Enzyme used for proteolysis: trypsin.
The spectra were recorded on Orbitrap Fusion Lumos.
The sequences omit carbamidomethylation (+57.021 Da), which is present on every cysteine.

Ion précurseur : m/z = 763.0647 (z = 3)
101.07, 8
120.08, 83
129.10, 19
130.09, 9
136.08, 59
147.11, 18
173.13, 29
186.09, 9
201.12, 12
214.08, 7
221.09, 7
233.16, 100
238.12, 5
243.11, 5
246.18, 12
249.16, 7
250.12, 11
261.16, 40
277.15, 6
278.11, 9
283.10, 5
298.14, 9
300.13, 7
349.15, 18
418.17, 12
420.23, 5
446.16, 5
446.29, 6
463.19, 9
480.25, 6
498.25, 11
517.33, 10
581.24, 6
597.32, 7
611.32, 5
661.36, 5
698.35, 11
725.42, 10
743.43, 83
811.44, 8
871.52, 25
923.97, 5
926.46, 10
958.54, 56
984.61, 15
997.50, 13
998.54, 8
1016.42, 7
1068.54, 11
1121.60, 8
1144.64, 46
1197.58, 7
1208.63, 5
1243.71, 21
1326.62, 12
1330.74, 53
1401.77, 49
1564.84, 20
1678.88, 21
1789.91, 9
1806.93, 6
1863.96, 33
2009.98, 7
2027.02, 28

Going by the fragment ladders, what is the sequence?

A precursor at m/z 763.0647 with charge 3+ means a neutral mass of 2286.172 Da.

We read the y series from the C-terminus, starting from water plus a proton (19.018):
y1 147.11: +128.09 = K
y2 246.18: +99.07 = V
y4 446.29: +200.11 = a gap, perhaps L/I + S, or T + V
y5 517.33: +71.04 = A
y7 743.43: +226.10 = a gap, perhaps E + P
y8 871.52: +128.09 = K
y9 984.61: +113.09 = L/I
y10 1144.64: +160.03 = C(+57.02)
y11 1243.71: +99.07 = V
y12 1330.74: +87.03 = S
y13 1401.77: +71.03 = A
y14 1564.84: +163.07 = Y
y15 1678.88: +114.04 = N
y16 1806.93: +128.05 = Q
y17 1863.96: +57.03 = G
y18 2027.02: +163.06 = Y
Step from the last y ion to MH+: 260.16 = a gap, perhaps F + L/I

Partial sequence: [260.16]YGQNYASVCLK[226.10]A[200.11]VK. L = Leu or Ile.

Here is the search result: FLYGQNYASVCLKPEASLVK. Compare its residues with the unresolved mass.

- FL: calculated 260.152, observed 260.16
- PE: calculated 226.095, observed 226.10
- SL: calculated 200.116, observed 200.11
Total: 2286.172 Da calculated, 2286.172 Da from the precursor.

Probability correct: 0.99
Annotation: 101.07 is immonium Q | 120.08 is immonium F | 129.10 is y1-H2O | 130.09 is y1-NH3 | 136.08 is immonium Y | 147.11 is y1 | 173.13 is SL-CO internal | 186.09 is GQ internal | 201.12 is SL internal | 221.09 is YG internal | 233.16 is a2 | 243.11 is QN internal | 246.18 is y2 | 249.16 is LY-CO internal | 250.12 is NY-CO internal | 261.16 is b2 | 277.15 is LY internal | 278.11 is NY internal | 298.14 is PEA internal | 300.13 is GQN internal | 349.15 is YGQ internal | 418.17 is ASVC internal | 446.29 is y4 | 463.19 is YGQN internal | 517.33 is y5 | 597.32 is PEASLV internal | 725.42 is y7-H2O | 743.43 is y7 | 871.52 is y8 | 923.97 is y17-NH3^2+ | 984.61 is y9 | 1144.64 is y10 | 1243.71 is y11 | 1330.74 is y12 | 1401.77 is y13 | 1564.84 is y14 | 1678.88 is y15 | 1789.91 is y16-NH3 | 1806.93 is y16 | 1863.96 is y17 | 2009.98 is y18-NH3 | 2027.02 is y18